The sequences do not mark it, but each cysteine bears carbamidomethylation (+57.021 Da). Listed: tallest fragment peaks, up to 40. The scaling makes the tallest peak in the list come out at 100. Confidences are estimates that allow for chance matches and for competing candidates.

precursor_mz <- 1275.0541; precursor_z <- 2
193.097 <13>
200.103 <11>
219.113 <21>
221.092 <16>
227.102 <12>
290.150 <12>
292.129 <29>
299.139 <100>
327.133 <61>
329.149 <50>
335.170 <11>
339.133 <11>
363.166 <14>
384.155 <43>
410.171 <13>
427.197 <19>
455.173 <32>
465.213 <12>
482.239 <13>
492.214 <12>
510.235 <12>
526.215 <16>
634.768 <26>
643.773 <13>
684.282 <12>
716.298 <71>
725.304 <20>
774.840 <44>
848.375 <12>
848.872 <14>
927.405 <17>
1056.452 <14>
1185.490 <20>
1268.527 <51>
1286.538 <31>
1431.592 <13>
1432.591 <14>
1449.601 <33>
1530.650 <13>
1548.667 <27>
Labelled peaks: [(329.149, "y2"), (492.214, "y3"), (455.173, "b4"), (526.215, "b5"), (684.282, "b7"), (927.405, "b9"), (1056.452, "b10"), (1185.490, "b11"), (1286.538, "b12"), (643.773, "b12 2+"), (1449.601, "b13"), (725.304, "b13 2+"), (1548.667, "b14"), (774.840, "b14 2+"), (848.375, "b15 2+"), (1268.527, "b12-H2O"), (634.768, "b12-H2O 2+"), (1431.592, "b13-H2O"), (716.298, "b13-H2O 2+"), (1530.650, "b14-H2O"), (193.097, "int(GY-CO)"), (200.103, "int(AAG)"), (219.113, "int(FA)"), (221.092, "int(GY)"), (290.150, "int(FAA)"), (292.129, "int(AGY)"), (299.139, "int(YY-CO)"), (327.133, "int(YY)"), (363.166, "int(AAGY)"), (384.155, "int(GYY)"), (848.872, "b15 2+ isotope"), (1432.591, "b13-H2O isotope")]
Putative peptide: (pyro)-QDLDAGTKDEETYVFAAGYYYF
Chance of being right: 99%
Mods: cyclisation to pyroglutamate on the N-terminus; Molecular formula: C119H157N23O40; Monoisotopic mass: 2548.0958 Da; Explained intensity: 89%; Backbone bonds with an ion: 12 of 21; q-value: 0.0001; Source protein: Outer membrane protein (VSAL_I1132, B6EJ86); Taxon: Aliivibrio salmonicida; Measured neutral mass: 2548.094 Da; Residues whose order the peaks leave open: Q1-D4, G6-T7, K8-D9, A16-Y19, Y21-F22

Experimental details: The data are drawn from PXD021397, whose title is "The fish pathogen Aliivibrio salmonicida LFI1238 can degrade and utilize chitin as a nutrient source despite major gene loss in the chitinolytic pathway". Sample organism: Aliivibrio salmonicida LFI1238. Conditions of this sample: strain: LFI1238; medium: minimal medium with 1% beta-chitin as sole carbon source; time: mid-exponential phase. The protease here was trypsin. Recorded with HCD fragmentation (instrument: Q Exactive).